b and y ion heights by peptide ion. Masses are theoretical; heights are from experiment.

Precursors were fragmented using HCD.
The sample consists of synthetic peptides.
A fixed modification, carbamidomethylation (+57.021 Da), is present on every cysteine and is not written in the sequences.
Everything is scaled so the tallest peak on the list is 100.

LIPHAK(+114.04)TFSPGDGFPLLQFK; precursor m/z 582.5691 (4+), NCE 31
MZ: 147.113 | I: 3.0 | annotation: y1
MZ: 227.175 | I: 14.0 | annotation: b2
MZ: 294.181 | I: 7.0 | annotation: y2
MZ: 324.228 | I: 2.0 | annotation: b3
MZ: 373.234 | I: 76.0 | annotation: y6^2
MZ: 422.240 | I: 6.0 | annotation: y3
MZ: 446.768 | I: 3.0 | annotation: y7^2
MZ: 535.324 | I: 22.0 | annotation: y4
MZ: 609.830 | I: 11.0 | annotation: y11^2
MZ: 648.408 | I: 17.0 | annotation: y5
MZ: 653.346 | I: 2.0 | annotation: y12^2
MZ: 689.859 | I: 2.0 | annotation: b12^2
MZ: 701.034 | I: 2.0 | annotation: y18^3
MZ: 718.370 | I: 20.0 | annotation: b13^2
MZ: 745.461 | I: 100.0 | annotation: y6
MZ: 791.904 | I: 7.0 | annotation: b14^2
MZ: 949.551 | I: 2.0 | annotation: y8
MZ: 1064.578 | I: 2.0 | annotation: y9
MZ: 1109.610 | I: 3.0 | annotation: b9
MZ: 1121.599 | I: 3.0 | annotation: y10
MZ: 1218.652 | I: 3.0 | annotation: y11

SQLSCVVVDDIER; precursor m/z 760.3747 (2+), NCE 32
MZ: 175.119 | I: 11.0 | annotation: y1
MZ: 216.098 | I: 100.0 | annotation: b2
MZ: 304.162 | I: 4.0 | annotation: y2
MZ: 329.182 | I: 21.0 | annotation: b3
MZ: 416.214 | I: 6.0 | annotation: b4
MZ: 417.246 | I: 16.0 | annotation: y3
MZ: 532.273 | I: 22.0 | annotation: y4
MZ: 552.771 | I: 2.0 | annotation: y9^2
MZ: 576.245 | I: 2.0 | annotation: b5
MZ: 647.299 | I: 24.0 | annotation: y5
MZ: 675.313 | I: 3.0 | annotation: b6
MZ: 746.368 | I: 43.0 | annotation: y6
MZ: 774.381 | I: 1.0 | annotation: b7
MZ: 845.436 | I: 68.0 | annotation: y7
MZ: 944.505 | I: 36.0 | annotation: y8
MZ: 1104.535 | I: 38.0 | annotation: y9
MZ: 1191.567 | I: 77.0 | annotation: y10
MZ: 1304.651 | I: 39.0 | annotation: y11

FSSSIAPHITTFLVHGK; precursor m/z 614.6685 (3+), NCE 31
MZ: 147.113 | I: 5.0 | annotation: y1
MZ: 204.134 | I: 17.0 | annotation: y2
MZ: 235.108 | I: 55.0 | annotation: b2
MZ: 277.176 | I: 2.0 | annotation: y5^2
MZ: 341.193 | I: 52.0 | annotation: y3
MZ: 440.262 | I: 13.0 | annotation: y4
MZ: 553.346 | I: 10.0 | annotation: y5
MZ: 576.830 | I: 38.0 | annotation: y10^2
MZ: 593.293 | I: 6.0 | annotation: b6
MZ: 625.356 | I: 100.0 | annotation: y11^2
MZ: 660.875 | I: 38.0 | annotation: y12^2
MZ: 700.414 | I: 9.0 | annotation: y6
MZ: 717.417 | I: 14.0 | annotation: y13^2
MZ: 760.933 | I: 33.0 | annotation: y14^2
MZ: 801.462 | I: 15.0 | annotation: y7
MZ: 804.449 | I: 79.0 | annotation: y15^2
MZ: 847.965 | I: 58.0 | annotation: y16^2
MZ: 902.509 | I: 43.0 | annotation: y8
MZ: 1015.594 | I: 27.0 | annotation: y9
MZ: 1152.652 | I: 7.0 | annotation: y10
MZ: 1249.705 | I: 43.0 | annotation: y11
MZ: 1320.742 | I: 6.0 | annotation: y12

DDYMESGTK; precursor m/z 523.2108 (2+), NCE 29
MZ: 147.113 | I: 12.0 | annotation: y1
MZ: 231.061 | I: 31.0 | annotation: b2
MZ: 248.160 | I: 5.0 | annotation: y2
MZ: 305.182 | I: 9.0 | annotation: y3
MZ: 392.214 | I: 30.0 | annotation: y4
MZ: 394.124 | I: 16.0 | annotation: b3
MZ: 408.184 | I: 12.0 | annotation: y7^2
MZ: 521.257 | I: 64.0 | annotation: y5
MZ: 652.297 | I: 100.0 | annotation: y6
MZ: 815.360 | I: 69.0 | annotation: y7
MZ: 930.387 | I: 2.0 | annotation: y8

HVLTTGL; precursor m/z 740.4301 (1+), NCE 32
MZ: 132.102 | I: 2.0 | annotation: y1
MZ: 189.123 | I: 2.0 | annotation: y2
MZ: 237.135 | I: 100.0 | annotation: b2
MZ: 290.171 | I: 11.0 | annotation: y3
MZ: 350.219 | I: 35.0 | annotation: b3
MZ: 391.219 | I: 5.0 | annotation: y4
MZ: 451.266 | I: 11.0 | annotation: b4
MZ: 504.303 | I: 6.0 | annotation: y5
MZ: 552.314 | I: 5.0 | annotation: b5
MZ: 603.371 | I: 1.0 | annotation: y6
MZ: 609.336 | I: 6.0 | annotation: b6

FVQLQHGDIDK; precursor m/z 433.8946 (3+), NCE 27
MZ: 147.113 | I: 80.8 | annotation: y1
MZ: 247.144 | I: 57.7 | annotation: b2
MZ: 262.140 | I: 46.1 | annotation: y2
MZ: 342.669 | I: 26.9 | annotation: y6^2
MZ: 375.224 | I: 50.0 | annotation: y3
MZ: 406.698 | I: 11.5 | annotation: y7^2
MZ: 463.241 | I: 57.7 | annotation: y8^2
MZ: 490.251 | I: 19.2 | annotation: y4
MZ: 527.270 | I: 100.0 | annotation: y9^2
MZ: 547.272 | I: 73.1 | annotation: y5
MZ: 576.804 | I: 100.0 | annotation: y10^2
MZ: 684.331 | I: 80.8 | annotation: y6
MZ: 812.390 | I: 30.8 | annotation: y7
MZ: 925.474 | I: 34.6 | annotation: y8